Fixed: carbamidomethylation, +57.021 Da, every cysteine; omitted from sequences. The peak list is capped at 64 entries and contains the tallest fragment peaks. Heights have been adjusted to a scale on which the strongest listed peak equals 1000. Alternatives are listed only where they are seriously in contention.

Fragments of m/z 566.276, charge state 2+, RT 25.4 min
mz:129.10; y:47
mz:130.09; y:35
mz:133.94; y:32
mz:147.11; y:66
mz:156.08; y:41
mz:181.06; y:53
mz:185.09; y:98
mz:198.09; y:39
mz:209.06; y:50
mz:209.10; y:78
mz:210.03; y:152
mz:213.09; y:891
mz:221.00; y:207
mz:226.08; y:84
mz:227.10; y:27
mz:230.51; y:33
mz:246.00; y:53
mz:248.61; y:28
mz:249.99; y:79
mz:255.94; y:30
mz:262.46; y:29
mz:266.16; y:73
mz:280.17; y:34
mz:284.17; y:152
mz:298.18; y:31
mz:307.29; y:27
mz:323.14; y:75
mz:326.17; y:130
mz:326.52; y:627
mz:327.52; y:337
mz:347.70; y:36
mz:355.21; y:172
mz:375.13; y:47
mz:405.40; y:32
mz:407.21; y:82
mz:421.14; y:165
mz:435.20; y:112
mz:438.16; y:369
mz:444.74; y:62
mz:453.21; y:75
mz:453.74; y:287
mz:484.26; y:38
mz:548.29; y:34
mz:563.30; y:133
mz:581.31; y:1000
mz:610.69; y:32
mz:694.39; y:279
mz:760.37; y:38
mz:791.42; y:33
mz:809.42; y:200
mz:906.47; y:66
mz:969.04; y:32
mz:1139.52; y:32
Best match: [Gln->pyro-Glu]-QNPDLPEAHK
How sure: confident
Calculated mass: 1130.5356 Da
Explained intensity: 69%
Cleavages seen: 8 of 9
Neutral mass: 1130.537 Da
Order taken from the database: Q1-N2
Interpreted peaks:
147.11 y1
284.17 y2
355.21 y3
484.26 y4
581.31 y5
694.39 y6
347.70 y6 2+
809.42 y7
906.47 y8
453.74 y8 2+
226.08 b2
323.14 b3
438.16 b4
129.10 y1-H2O
130.09 y1-NH3
266.16 y2-H2O
563.30 y5-H2O
791.42 y7-H2O
444.74 y8-H2O 2+
209.06 b2-NH3
421.14 b4-NH3
198.09 a2
185.09 internal PD-CO
209.10 internal AH
213.09 internal PD
227.10 internal PE
326.17 internal PDL
435.20 internal PEAH

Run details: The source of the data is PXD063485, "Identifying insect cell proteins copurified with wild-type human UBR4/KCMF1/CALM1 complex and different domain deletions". Sample source (organism): Trichoplusia ni. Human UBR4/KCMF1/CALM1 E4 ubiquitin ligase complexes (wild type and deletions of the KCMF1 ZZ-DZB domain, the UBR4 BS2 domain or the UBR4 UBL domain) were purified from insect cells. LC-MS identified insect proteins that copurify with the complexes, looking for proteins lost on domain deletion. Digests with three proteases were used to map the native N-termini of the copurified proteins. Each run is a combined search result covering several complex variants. Proteins were subjected to digestion with trypsin. Instrument = Orbitrap Exploris 480; fragmentation = HCD.